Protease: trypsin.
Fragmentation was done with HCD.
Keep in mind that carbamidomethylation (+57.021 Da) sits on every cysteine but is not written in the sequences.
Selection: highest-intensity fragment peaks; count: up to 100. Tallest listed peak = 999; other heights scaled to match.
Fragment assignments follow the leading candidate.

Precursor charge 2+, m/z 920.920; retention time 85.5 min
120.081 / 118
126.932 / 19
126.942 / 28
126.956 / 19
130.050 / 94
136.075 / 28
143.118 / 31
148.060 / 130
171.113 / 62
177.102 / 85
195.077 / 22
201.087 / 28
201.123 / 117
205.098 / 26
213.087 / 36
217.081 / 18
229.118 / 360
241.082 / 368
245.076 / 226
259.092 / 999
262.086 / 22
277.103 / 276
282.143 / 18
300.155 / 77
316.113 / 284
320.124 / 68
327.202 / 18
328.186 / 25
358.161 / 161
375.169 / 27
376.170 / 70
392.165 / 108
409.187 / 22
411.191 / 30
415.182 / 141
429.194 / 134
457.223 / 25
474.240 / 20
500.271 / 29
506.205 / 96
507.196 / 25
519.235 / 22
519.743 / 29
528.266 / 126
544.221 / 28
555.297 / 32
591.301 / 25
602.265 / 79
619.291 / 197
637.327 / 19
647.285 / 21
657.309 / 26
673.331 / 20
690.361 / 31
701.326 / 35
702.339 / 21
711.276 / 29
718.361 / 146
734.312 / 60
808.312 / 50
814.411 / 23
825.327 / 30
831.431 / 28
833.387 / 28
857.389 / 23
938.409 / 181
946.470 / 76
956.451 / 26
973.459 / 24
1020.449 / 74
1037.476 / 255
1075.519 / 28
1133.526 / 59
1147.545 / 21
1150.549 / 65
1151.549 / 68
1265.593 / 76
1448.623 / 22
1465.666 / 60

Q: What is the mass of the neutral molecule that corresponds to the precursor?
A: 1839.825 Da, from (m/z − 1.00728) × 2.

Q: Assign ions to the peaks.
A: [(120.08, "immonium F"), (130.05, "y1-H2O"), (143.12, "internal-AV-CO"), (148.06, "y1"), (171.11, "internal-AV"), (177.10, "a2"), (201.09, "internal-EA"), (201.12, "internal-LD-CO"), (205.10, "b2"), (213.09, "internal-DP"), (217.08, "internal-DE-CO"), (229.12, "internal-LD"), (245.08, "internal-DE"), (259.09, "y2-H2O"), (262.09, "internal-M[Oxidation]N"), (277.10, "y2"), (282.14, "internal-EAV-H2O"), (300.16, "internal-EAV"), (316.11, "internal-DEA"), (320.12, "b3"), (327.20, "internal-NLV"), (328.19, "internal-VLD"), (358.16, "y3-H2O"), (375.17, "internal-M[Oxidation]NL"), (376.17, "y3"), (392.17, "internal-PFM[Oxidation]"), (415.18, "internal-DEAV"), (429.19, "y4-H2O"), (474.24, "internal-M[Oxidation]NLV"), (506.21, "internal-PFM[Oxidation]N"), (619.29, "internal-PFM[Oxidation]NL"), (647.29, "b6-CH4SO"), (711.28, "b6"), (718.36, "internal-PFM[Oxidation]NLV"), (825.33, "b7"), (938.41, "b8"), (1020.45, "b9-NH3"), (1037.48, "b9"), (1133.53, "b10-NH3"), (1150.55, "b10"), (1151.55, "b10 M+1"), (1265.59, "b11"), (1465.67, "b13")]

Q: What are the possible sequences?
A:
1. GFDPFM[Oxidation]NLVLDEAVEE [almost certain, 98%]